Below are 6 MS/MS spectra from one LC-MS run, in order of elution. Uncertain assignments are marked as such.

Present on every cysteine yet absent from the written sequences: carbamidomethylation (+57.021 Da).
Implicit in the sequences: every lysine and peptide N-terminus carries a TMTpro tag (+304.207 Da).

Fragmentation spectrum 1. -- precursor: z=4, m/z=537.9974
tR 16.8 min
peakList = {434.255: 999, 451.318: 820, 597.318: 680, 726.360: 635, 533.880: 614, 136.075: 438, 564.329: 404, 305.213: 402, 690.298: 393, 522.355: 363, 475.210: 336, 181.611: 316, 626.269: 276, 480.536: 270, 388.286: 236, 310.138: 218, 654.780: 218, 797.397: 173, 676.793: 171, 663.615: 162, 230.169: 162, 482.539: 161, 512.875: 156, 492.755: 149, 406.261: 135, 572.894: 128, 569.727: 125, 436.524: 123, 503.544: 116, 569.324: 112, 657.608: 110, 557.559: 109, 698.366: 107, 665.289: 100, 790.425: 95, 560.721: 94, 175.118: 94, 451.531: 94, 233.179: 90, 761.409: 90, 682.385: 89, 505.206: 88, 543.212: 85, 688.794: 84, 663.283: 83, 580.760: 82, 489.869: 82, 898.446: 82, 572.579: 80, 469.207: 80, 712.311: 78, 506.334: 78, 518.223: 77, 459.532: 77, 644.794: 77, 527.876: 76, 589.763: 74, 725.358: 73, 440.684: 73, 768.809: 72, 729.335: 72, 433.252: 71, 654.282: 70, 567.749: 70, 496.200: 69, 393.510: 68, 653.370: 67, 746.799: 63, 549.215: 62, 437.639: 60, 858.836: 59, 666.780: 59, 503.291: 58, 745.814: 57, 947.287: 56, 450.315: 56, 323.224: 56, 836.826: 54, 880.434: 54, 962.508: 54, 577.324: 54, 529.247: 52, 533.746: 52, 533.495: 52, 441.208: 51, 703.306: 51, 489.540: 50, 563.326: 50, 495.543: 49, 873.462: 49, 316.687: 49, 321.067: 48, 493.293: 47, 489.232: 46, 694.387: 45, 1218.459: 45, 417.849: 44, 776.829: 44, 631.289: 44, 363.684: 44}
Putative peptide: EYEATLEECCAK, carrying a calcium ion in place of two protons (+37.947 Da) at an undetermined site
Confidence: probable, 90%
Protein match: Albumin (ALB, P02769)
Fragment ions:
m/z 136.075: imm Y
m/z 305.213: whole tag
m/z 321.067: int CC
m/z 406.261: a1
m/z 434.255: b1
m/z 451.318: y1
m/z 496.200: y5-18^2+
m/z 505.206: y5^2+
m/z 522.355: y2
m/z 533.495: p-18^4+
m/z 533.746: p-17^4+
m/z 560.721: y6-18^2+
m/z 569.324: a2
m/z 569.727: y6^2+
m/z 597.318: b2
m/z 626.269: y7^2+
m/z 676.793: y8^2+
m/z 682.385: y3
m/z 698.366: a3
m/z 703.306: y9-18^2+
m/z 712.311: y9^2+
m/z 726.360: b3
m/z 776.829: y10^2+
m/z 797.397: b4
m/z 880.434: b5-18
m/z 898.446: b5

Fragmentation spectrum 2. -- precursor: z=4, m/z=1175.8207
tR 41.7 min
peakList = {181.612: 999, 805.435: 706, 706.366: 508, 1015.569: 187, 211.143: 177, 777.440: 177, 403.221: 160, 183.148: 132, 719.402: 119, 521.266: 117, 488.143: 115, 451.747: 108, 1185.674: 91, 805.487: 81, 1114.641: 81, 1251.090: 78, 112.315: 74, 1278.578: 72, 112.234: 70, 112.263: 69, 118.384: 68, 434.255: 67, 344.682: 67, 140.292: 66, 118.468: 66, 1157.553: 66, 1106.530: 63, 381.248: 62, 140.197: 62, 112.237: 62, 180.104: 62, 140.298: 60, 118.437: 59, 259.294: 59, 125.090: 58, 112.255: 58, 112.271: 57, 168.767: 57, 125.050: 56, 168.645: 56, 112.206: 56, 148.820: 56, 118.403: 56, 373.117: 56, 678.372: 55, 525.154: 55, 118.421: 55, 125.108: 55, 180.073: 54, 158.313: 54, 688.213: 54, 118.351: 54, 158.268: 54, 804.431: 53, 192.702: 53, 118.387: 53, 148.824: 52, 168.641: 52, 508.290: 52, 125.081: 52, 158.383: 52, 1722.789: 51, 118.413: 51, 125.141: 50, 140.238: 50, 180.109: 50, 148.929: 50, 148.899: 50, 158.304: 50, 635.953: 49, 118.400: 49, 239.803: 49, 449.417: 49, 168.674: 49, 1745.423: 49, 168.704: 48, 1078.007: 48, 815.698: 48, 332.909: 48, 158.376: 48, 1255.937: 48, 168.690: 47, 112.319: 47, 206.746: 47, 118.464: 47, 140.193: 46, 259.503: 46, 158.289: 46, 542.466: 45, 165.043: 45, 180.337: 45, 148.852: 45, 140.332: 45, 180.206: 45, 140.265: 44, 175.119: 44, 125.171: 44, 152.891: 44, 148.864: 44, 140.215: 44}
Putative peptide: EGTNVPLVAAGPCDDEGIVTSTGAKEEDEEGEDVVTSTGR picked at isotope +1
Confidence: probable, 90%
Protein match: Biorientation of chromosomes in cell division protein 1-like 1 (BOD1L1, Q8NFC6)
Fragment ions:
m/z 175.119: y1
m/z 373.117: int PCD
m/z 381.248: int PLVA
m/z 434.255: b1
m/z 488.143: int PCDD
m/z 521.266: y5
m/z 678.372: a4
m/z 706.366: b4
m/z 719.402: y7
m/z 777.440: a5
m/z 805.435: b5
m/z 1015.569: b7
m/z 1078.007: y17^2+
m/z 1106.530: y18^2+
m/z 1114.641: b8
m/z 1185.674: b9
m/z 1251.090: y21^2+
m/z 1278.578: y12

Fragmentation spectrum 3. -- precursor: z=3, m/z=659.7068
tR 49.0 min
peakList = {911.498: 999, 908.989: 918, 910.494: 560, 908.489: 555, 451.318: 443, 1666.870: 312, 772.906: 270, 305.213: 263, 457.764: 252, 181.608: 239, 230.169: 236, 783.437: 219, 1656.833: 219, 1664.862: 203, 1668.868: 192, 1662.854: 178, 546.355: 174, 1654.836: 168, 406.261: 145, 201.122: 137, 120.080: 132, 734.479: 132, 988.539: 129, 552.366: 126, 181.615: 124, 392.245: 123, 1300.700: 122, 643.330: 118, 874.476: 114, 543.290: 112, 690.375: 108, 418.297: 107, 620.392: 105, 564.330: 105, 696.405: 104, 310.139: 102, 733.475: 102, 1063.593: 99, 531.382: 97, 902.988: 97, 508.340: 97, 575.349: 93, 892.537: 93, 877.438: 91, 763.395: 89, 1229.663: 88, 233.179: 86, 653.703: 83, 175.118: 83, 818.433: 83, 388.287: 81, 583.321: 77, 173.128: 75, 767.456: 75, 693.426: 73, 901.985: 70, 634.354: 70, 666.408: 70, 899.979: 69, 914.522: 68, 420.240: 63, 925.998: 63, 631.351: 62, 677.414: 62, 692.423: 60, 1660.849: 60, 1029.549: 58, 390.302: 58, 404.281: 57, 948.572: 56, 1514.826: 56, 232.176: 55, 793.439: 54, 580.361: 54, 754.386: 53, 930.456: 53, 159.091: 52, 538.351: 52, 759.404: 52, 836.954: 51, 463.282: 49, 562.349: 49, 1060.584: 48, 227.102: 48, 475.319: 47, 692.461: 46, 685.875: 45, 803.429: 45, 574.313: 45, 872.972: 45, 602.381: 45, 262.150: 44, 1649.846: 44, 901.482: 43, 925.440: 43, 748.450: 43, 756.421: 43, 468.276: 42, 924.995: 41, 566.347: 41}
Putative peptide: SATLASIDAELQK, carrying a sodium ion in place of a proton (+21.982 Da) at an undetermined site
Confidence: possible, 40%
Fragment ions:
m/z 305.213: whole tag
m/z 392.245: b1
m/z 451.318: y1
m/z 457.764: y5^2+
m/z 463.282: b2
m/z 562.349: y2-17
m/z 564.330: b3
m/z 653.703: p-18^3+
m/z 677.414: b4
m/z 692.461: y3
m/z 748.450: b5
m/z 793.439: y12^2+
m/z 914.522: y5
m/z 948.572: b7
m/z 1029.549: y6
m/z 1063.593: b8
m/z 1229.663: y8
m/z 1300.700: y9
m/z 1514.826: y11

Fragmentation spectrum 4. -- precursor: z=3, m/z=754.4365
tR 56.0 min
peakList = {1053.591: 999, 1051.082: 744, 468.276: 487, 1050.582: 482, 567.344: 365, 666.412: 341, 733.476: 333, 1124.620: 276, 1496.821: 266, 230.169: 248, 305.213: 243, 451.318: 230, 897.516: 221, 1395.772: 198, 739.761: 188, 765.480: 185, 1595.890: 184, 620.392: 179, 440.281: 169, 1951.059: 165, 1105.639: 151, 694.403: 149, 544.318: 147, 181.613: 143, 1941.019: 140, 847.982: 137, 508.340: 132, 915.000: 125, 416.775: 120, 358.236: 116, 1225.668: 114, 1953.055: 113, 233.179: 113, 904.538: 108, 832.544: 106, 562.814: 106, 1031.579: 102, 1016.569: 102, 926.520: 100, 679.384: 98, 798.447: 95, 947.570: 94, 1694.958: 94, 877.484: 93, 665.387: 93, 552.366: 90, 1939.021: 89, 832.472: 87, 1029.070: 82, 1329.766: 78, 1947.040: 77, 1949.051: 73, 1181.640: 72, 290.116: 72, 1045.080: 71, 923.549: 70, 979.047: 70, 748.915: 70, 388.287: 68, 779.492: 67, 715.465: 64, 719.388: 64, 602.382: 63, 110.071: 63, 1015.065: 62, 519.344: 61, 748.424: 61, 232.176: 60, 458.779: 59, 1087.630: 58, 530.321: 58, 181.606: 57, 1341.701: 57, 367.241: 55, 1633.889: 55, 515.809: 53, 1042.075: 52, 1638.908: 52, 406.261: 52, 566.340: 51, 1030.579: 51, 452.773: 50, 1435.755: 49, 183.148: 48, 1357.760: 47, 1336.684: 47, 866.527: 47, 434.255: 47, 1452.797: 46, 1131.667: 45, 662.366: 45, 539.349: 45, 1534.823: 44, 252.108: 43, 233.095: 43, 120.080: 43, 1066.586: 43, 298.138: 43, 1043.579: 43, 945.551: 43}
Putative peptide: unidentified

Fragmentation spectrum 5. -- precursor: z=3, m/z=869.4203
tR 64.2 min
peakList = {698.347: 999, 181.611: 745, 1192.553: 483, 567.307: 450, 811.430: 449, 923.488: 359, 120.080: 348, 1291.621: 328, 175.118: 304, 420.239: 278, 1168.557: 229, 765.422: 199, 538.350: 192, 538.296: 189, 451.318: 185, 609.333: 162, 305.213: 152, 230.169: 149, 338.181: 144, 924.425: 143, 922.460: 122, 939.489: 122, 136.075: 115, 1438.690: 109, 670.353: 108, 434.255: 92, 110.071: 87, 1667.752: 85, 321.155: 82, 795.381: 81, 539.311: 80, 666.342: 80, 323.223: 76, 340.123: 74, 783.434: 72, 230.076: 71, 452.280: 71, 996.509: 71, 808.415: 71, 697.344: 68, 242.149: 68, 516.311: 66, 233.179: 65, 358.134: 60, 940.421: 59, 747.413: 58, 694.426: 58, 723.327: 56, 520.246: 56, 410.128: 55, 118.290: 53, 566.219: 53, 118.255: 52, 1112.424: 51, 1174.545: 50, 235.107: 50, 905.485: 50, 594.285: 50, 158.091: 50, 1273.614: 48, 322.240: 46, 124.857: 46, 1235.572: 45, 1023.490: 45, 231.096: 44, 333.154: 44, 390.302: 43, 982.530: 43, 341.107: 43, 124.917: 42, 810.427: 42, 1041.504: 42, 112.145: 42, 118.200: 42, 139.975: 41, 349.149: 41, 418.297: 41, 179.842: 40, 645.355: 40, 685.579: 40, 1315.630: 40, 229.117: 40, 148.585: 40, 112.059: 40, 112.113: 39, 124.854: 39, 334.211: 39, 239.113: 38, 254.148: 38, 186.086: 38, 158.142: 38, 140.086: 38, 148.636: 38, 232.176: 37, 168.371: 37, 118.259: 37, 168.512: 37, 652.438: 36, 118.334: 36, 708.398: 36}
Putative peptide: DFMIQGGDFVN[-17.0265]GDGTGVASIYR
Confidence: likely, 70%
Fragment ions:
m/z 120.080: imm F
m/z 136.075: imm Y
m/z 158.091: y1-17
m/z 175.118: y1
m/z 186.086: int QG
m/z 230.076: int GGD
m/z 242.149: int IQ
m/z 305.213: whole tag
m/z 321.155: y2-17
m/z 338.181: y2
m/z 358.134: int QGGD
m/z 420.239: b1
m/z 538.296: y4
m/z 539.311: a2
m/z 567.307: b2
m/z 609.333: y5
m/z 670.353: a3
m/z 698.347: b3
m/z 708.398: y6
m/z 747.413: y7-18
m/z 765.422: y7
m/z 783.434: a4
m/z 811.430: b4
m/z 905.485: y9-18
m/z 922.460: b5-17
m/z 923.488: y9
m/z 939.489: b5
m/z 996.509: b6
m/z 1168.557: b8
m/z 1174.545: y12-18
m/z 1192.553: y12
m/z 1273.614: y13-18
m/z 1291.621: y13
m/z 1315.630: b9
m/z 1438.690: y14
m/z 1667.752: y17

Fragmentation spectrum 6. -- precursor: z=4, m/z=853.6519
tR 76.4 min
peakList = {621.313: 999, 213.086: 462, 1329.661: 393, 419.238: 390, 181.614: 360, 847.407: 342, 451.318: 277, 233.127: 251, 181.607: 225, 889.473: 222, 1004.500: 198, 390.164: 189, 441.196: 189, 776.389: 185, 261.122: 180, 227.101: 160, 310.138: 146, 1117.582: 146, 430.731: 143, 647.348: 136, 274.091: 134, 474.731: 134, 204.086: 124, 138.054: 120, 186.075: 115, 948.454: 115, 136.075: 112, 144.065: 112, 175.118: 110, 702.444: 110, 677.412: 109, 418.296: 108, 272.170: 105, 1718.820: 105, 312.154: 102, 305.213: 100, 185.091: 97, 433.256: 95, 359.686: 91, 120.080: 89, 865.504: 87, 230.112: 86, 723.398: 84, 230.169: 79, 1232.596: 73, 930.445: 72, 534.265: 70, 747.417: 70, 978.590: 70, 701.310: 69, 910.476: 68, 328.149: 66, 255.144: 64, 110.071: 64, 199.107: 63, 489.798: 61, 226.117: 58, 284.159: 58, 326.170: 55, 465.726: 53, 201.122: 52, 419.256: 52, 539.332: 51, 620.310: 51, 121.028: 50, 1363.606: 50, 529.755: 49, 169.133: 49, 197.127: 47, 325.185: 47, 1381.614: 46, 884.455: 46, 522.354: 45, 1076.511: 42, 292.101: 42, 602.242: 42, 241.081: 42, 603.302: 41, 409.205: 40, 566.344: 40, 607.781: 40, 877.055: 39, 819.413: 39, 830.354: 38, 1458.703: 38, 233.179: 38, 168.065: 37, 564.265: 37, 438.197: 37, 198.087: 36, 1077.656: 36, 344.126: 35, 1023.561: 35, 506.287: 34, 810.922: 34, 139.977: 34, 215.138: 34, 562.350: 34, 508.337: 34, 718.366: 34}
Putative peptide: NSDPETQSSMPDVPYEPDLDIEIDFPR picked at isotope +1
Confidence: confident, 99%
Protein match: Zinc finger MYM-type protein 2 (ZMYM2, Q9UBW7)
Fragment ions:
m/z 120.080: imm F
m/z 136.075: imm Y
m/z 175.118: y1
m/z 255.144: y2-17
m/z 272.170: y2
m/z 305.213: whole tag
m/z 310.138: int PET-18
m/z 312.154: int PDV
m/z 326.170: int PDL
m/z 328.149: int PET
m/z 344.126: int MPD
m/z 390.164: int PYE
m/z 409.205: int PDVP
m/z 419.238: y3
m/z 419.256: b1
m/z 441.196: int PDLD
m/z 506.287: b2
m/z 534.265: y4
m/z 602.242: int PYEPD
m/z 603.302: b3-18
m/z 621.313: b3
m/z 647.348: y5
m/z 701.310: int PDVPYE
m/z 718.366: b4
m/z 776.389: y6
m/z 819.413: a5
m/z 847.407: b5
m/z 889.473: y7
m/z 930.445: b6-18
m/z 948.454: b6
m/z 1004.500: y8
m/z 1076.511: b7
m/z 1117.582: y9
m/z 1329.661: y11
m/z 1363.606: b10-18
m/z 1381.614: b10
m/z 1458.703: y12
m/z 1718.820: y14

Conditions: The specimen is from Homo sapiens. Sample details: material: Merkel cell carcinoma cells. The proteins had been digested by trypsin. The spectra come from Orbitrap Eclipse, and fragmentation was by HCD.